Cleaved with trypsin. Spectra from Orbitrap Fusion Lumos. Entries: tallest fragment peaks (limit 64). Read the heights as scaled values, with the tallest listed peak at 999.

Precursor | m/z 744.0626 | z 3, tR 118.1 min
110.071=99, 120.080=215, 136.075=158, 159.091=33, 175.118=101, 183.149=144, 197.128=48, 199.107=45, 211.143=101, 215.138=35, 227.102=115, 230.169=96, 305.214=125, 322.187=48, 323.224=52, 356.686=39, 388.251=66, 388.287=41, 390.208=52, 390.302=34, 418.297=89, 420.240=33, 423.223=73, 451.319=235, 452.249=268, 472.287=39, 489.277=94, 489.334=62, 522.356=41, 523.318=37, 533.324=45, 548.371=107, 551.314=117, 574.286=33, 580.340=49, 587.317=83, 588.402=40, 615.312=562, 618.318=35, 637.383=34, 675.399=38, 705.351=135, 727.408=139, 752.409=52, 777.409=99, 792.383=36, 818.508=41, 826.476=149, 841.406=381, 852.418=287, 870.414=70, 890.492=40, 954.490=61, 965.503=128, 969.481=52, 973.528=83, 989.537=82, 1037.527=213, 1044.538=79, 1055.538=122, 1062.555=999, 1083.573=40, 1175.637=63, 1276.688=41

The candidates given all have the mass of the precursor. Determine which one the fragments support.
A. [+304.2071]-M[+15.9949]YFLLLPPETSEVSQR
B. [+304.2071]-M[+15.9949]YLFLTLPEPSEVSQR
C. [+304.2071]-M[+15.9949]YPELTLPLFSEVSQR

The answer is C.

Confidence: near certain
Annotated peaks: y9 at 1062.555; b2 at 615.312; b4 at 841.406; y7 at 852.418; b1 at 452.249; imm F at 120.080; b6-H2O at 1037.527; imm Y at 136.075; internal LP-CO at 183.149; y6 at 705.351; y8 at 965.503; whole tag at 305.214; b6 at 1055.538; b2-CH4SO at 551.314; internal PE at 227.102; internal LP at 211.143; y1 at 175.118; b4-CH4SO at 777.409; y4 at 489.277; a2 at 587.317; y9-H2O at 1044.538; y10 at 1175.637; b5 at 954.490; y3 at 390.208; internal LT-H2O at 197.128; internal PE-CO at 199.107; y11 at 1276.688; b5-CH4SO at 890.492; internal LT at 215.138; y5 at 618.318; internal PLFSE at 574.286